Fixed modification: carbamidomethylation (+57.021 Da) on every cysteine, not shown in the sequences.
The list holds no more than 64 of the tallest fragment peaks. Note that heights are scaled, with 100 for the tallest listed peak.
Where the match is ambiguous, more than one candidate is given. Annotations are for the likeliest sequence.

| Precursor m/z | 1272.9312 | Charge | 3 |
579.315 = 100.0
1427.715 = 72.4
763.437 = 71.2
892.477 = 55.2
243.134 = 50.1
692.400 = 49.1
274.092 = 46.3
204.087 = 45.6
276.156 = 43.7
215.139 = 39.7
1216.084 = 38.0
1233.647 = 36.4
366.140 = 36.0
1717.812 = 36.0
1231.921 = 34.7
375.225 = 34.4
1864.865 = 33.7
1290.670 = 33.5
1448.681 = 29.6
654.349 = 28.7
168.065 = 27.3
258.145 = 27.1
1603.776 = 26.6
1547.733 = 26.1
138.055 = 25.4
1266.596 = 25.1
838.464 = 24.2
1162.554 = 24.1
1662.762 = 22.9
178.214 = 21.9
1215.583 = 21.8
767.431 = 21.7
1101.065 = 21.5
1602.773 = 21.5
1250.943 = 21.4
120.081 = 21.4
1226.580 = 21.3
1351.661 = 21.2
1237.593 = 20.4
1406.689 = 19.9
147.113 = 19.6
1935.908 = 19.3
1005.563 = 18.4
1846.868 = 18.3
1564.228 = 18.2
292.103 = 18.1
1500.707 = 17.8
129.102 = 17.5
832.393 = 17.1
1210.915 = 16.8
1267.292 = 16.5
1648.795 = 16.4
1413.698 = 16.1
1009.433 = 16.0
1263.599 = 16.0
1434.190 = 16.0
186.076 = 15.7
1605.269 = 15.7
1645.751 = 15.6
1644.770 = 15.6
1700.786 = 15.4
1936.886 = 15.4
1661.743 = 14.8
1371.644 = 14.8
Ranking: no peptide assigned
Precursor neutral mass: 3815.772 Da

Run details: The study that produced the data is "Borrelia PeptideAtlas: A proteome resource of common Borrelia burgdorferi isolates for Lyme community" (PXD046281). The sample was prepared from Borreliella burgdorferi. Sample conditions: run type: fraction series; strain: B31-5A4; extract: total proteome, high pH reversed-phase fractionation; fraction: fraction 1.